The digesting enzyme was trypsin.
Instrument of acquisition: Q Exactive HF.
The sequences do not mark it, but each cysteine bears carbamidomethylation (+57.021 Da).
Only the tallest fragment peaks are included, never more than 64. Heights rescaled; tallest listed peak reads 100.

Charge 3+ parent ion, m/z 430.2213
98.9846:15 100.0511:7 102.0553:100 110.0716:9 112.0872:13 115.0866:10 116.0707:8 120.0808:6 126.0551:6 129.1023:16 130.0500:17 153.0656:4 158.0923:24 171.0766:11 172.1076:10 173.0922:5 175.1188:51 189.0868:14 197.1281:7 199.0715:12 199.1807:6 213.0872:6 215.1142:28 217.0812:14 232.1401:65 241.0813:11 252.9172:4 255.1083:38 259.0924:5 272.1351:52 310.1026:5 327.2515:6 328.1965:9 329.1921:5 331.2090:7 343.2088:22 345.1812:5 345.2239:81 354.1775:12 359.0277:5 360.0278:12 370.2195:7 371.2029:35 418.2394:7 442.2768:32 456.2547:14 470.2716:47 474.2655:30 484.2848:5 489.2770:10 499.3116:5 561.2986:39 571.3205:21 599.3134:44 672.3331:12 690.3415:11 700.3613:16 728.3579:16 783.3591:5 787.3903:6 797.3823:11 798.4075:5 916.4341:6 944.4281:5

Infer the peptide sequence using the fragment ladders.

The precursor, m/z 430.2213 with charge state 3+, has neutral mass 1287.642 Da.

For the y series, read from the C-terminus and start from water plus a proton (19.018):
y1 175.1188: +156.1010 = R
y2 232.1401: +57.0213 = G
y3 345.2239: +113.0838 = L/I
y4 474.2655: +129.0416 = E
y5 561.2986: +87.0331 = S
y6 690.3415: +129.0429 = E
Subtracting the last y ion from MH+: 598.31 = a stretch of undetermined residues

Series: b; read from: N-terminus; start: a proton (1.007):
b2 272.1351: +271.1278 = possibly D + R (order not shown)
b3 371.2029: +99.0678 = V
b4 470.2716: +99.0687 = V
b5 599.3134: +129.0418 = E
b6 728.3579: +129.0445 = E
b8 944.4281: +216.0702 = possibly D + T, or E + S (order not shown)
Subtract the last b ion from the whole peptide (MH+, less water): 326.21 = a stretch of undetermined residues

Partial sequence: <271.1278>VVEESELGR. L = Leu or Ile.

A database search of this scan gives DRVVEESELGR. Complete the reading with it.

271.1278 Da is DR, whose residues add up to 271.128.
Its calculated mass is 1287.642 Da, and the precursor gives 1287.642.

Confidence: 0.99
What each peak is: 102.0553 -> imm(E) | 112.0872 -> imm(R-NH3) | 158.0923 -> y1-NH3 | 175.1188 -> y1 | 189.0868 -> internal ES-CO | 199.0715 -> internal ES-H2O | 215.1142 -> y2-NH3 | 217.0812 -> internal ES | 232.1401 -> y2 | 241.0813 -> internal EE-H2O | 255.1083 -> b2-NH3 | 259.0924 -> internal EE | 272.1351 -> b2 | 328.1965 -> y3-NH3 | 343.2088 -> a3 | 345.2239 -> y3 | 354.1775 -> b3-NH3 | 371.2029 -> b3 | 442.2768 -> a4 | 456.2547 -> y4-H2O | 470.2716 -> b4 | 474.2655 -> y4 | 484.2848 -> internal RVVE | 561.2986 -> y5 | 571.3205 -> a5 | 599.3134 -> b5 | 672.3331 -> y6-H2O | 690.3415 -> y6 | 700.3613 -> a6 | 728.3579 -> b6 | 797.3823 -> b7-H2O | 916.4341 -> a8 | 944.4281 -> b8